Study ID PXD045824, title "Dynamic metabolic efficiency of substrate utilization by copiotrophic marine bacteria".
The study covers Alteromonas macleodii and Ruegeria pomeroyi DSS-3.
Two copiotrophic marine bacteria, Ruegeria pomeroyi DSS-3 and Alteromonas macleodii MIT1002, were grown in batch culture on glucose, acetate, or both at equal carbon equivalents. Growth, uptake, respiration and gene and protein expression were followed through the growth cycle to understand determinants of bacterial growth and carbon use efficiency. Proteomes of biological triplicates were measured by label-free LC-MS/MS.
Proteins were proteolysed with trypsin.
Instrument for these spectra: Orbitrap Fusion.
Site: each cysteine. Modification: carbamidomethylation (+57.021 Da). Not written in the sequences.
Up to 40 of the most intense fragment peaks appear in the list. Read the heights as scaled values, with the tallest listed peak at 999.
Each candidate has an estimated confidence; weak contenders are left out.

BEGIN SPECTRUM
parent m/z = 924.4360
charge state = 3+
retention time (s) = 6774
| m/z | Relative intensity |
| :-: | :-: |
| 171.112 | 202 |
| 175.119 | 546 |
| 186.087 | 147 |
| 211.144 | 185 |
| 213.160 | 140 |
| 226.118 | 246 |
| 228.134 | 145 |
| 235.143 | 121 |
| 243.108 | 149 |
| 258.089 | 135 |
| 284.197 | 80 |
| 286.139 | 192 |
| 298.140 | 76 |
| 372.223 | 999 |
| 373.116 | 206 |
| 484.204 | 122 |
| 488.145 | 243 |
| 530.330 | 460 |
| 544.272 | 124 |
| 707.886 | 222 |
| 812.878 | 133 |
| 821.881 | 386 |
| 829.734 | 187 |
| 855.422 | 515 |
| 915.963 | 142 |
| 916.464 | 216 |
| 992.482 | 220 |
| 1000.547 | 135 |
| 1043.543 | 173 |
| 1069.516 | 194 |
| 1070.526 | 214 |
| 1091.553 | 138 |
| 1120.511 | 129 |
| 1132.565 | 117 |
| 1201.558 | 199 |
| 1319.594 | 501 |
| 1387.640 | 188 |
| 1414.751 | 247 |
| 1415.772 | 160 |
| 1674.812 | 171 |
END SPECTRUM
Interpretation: AVDPCDDLNDELPLLVHPVDGDPQK (probable, 90%)
Mods: only the fixed ones | Calculated mass: 2770.3120 Da | Precursor error: -9.3 ppm | Matched intensity: 38% | Bonds covered: 8 of 24 | Residues the ladder does not order: A1-V2, P4-L12, P13-L15, P18-D20, G21-D22, P23-K25
Fragment assignments: 372.22 y3; 544.27 y5; 855.42 y8; 992.48 y9; 1091.55 y10; 1414.75 y13; 707.89 y13²⁺; 171.11 b2; 286.14 b3; 373.12 int(DPC); 484.20 int(PVDGD); 488.15 int(DPCD)